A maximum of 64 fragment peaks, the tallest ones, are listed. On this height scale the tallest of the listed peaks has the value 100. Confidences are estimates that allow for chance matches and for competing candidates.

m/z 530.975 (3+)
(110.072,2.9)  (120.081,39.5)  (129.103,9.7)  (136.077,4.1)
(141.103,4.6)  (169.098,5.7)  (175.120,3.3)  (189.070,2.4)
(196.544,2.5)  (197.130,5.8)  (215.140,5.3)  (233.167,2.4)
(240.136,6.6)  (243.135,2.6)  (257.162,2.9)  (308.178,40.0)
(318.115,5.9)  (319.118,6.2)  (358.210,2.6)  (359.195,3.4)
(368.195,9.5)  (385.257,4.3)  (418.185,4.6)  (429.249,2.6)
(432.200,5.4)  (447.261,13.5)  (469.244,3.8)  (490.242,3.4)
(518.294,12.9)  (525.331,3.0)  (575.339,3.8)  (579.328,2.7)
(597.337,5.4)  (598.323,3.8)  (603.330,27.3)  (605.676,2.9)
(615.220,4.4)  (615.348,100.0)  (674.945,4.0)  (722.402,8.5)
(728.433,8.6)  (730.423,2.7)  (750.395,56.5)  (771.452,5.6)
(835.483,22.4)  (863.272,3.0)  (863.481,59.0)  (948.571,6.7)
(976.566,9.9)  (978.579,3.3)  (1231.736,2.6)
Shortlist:
- RFEGLFLLPAAQTK [99%]
Elemental formula: C75H119N19O19 | Monoisotopic mass: 1589.8930 Da | Matched intensity: 83% | Bonds covered: 7 of 13 | Source protein: Septum site-determining protein MinD (SAMN02745219_01489, A0A1M6FJB3) | Protein positions: 79-92 | Neutral mass: 1589.903 Da
Fragment ions: 615.348: y(6), 863.481: b(7), 750.395: b(6), 308.178: y(6)²⁺, 120.081: Imm-F, 603.330: b(5), 835.483: a(7), 447.261: y(4), 518.294: y(5), 976.566: b(8), 129.103: y(1)-H2O, 368.195: internal PAAQ, 728.433: y(7), 722.402: a(6), 948.571: a(8), 240.136: internal PAA, 169.098: internal PA, 597.337: y(6)-H2O, 141.103: internal PA-CO, 469.244: internal PAAQT, 598.323: y(6)-NH3, 490.242: b(4), 359.195: y(3)-NH3, 429.249: y(4)-H2O, 358.210: y(3)-H2O

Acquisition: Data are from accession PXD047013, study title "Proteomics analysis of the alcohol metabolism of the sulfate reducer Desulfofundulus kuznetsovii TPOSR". The sample was obtained from Desulfofundulus sp. TPOSR. Conditions of this sample: strain: TPOSR (DSM 110707); genome: GCF_011393055.1; material: cells; treatment: lactate (20 mM) as electron donor; time: mid-exponential phase. The peptides come from proteins digested with trypsin. The mass spectrometer used was Orbitrap Exploris 480, with HCD as the fragmentation method.